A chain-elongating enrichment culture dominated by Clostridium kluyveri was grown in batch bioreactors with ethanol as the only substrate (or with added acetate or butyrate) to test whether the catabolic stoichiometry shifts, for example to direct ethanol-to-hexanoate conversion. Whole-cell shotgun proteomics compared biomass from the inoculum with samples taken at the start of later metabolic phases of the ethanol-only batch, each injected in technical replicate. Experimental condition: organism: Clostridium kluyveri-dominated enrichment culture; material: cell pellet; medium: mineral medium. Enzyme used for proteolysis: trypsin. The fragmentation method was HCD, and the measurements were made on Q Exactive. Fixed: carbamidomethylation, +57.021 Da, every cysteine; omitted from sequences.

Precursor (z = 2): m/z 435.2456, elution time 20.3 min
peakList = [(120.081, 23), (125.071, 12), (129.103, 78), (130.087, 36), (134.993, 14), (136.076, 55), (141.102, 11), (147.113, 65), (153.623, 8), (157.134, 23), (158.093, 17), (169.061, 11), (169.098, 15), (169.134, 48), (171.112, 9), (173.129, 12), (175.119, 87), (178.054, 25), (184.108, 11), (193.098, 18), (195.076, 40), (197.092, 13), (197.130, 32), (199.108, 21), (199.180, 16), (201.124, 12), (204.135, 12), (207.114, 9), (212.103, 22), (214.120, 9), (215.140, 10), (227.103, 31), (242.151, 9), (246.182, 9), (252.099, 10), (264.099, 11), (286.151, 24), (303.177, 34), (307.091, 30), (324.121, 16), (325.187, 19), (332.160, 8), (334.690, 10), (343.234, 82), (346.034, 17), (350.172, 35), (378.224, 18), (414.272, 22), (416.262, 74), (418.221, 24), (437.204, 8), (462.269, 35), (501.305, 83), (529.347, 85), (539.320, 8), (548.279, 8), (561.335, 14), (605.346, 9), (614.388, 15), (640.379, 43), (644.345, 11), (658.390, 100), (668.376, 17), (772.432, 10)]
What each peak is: 658.390 is y5; 175.119 is y1; 529.347 is y4; 416.262 is y3; 640.379 is y5-H2O; 195.076 is b2-NH3; 303.177 is y2; 286.151 is y2-NH3; 212.103 is b2; 378.224 is y6 2+; 158.093 is y1-NH3; 324.121 is b3-NH3; 184.108 is a2; 437.204 is b4-NH3
Leading candidate: NPEIIQR
Certainty: 99%
Modified residues: none
Monoisotopic mass: 868.4767 Da
Precursor error: -0.0 ppm
Explained intensity: 34%
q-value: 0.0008
Neutral mass: 868.477 Da